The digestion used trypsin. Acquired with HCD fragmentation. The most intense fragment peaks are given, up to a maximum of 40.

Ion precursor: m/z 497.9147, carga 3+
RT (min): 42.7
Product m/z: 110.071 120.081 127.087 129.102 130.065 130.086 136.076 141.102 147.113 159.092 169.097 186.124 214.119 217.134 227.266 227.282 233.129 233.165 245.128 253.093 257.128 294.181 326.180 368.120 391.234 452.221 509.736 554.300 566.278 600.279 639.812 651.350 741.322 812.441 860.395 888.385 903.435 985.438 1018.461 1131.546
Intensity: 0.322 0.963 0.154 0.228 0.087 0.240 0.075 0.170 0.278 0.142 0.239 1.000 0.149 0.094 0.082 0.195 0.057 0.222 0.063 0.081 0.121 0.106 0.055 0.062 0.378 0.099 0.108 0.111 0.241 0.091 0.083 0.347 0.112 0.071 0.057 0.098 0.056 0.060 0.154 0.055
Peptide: NVFLDDHPYPFK
Match probability: 99%
Chemical formula: C72H98N16O19 | Calculated monoisotopic mass: 1490.7194 Da | Mass error: +1.9 ppm | Matched intensity: 73% | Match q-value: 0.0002 | Neutral mass: 1490.722 Da | Cleavage: one end was not made by the enzyme | Residues the ladder does not order: N1-V2, D6-H7
Matched peaks:
* 110.071 = imm. H
* 120.081 = imm. F
* 129.102 = y1-H2O
* 130.086 = y1-NH3
* 136.076 = imm. Y
* 147.113 = y1
* 186.124 = a2
* 214.119 = b2
* 217.134 = int. PF-CO
* 245.128 = int. PF
* 253.093 = int. DH
* 294.181 = y2
* 326.180 = y5^2
* 368.120 = int. DDH
* 391.234 = y3
* 452.221 = y7^2
* 509.736 = y8^2
* 554.300 = y4
* 566.278 = y9^2
* 639.812 = y10^2
* 651.350 = y5
* 903.435 = y7
* 1018.461 = y8
* 1131.546 = y9